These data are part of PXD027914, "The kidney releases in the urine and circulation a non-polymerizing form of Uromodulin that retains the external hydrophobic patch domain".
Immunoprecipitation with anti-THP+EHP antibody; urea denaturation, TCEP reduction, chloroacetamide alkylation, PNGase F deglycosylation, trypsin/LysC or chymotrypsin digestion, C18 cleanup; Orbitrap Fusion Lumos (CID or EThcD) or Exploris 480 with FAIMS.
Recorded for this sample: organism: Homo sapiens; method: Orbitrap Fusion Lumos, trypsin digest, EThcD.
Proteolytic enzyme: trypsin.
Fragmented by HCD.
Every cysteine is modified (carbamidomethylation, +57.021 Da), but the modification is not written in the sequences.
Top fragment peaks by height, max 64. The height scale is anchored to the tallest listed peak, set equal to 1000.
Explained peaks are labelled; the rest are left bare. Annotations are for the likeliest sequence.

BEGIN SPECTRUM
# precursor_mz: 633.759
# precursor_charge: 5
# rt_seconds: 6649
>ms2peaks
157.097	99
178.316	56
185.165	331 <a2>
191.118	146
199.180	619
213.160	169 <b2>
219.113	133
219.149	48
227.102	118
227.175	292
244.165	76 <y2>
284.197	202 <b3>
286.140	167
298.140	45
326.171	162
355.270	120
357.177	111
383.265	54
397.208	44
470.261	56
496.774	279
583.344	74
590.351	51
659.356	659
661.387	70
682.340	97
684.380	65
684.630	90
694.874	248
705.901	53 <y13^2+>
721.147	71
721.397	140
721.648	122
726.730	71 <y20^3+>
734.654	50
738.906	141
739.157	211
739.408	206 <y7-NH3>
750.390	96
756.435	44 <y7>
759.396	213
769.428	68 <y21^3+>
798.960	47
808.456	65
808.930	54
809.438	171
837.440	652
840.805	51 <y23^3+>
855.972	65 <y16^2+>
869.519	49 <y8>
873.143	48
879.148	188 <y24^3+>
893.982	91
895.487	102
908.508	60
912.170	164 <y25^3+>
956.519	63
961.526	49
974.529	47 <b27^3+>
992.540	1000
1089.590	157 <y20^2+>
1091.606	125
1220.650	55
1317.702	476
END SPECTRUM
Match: VLAFVDTIKPEQIDGKEGIEIITRPGTPK
Match probability: 90%
Theoretical neutral mass: 3163.7493 Da; Intensity explained: 20%; Bonds covered: 12 of 28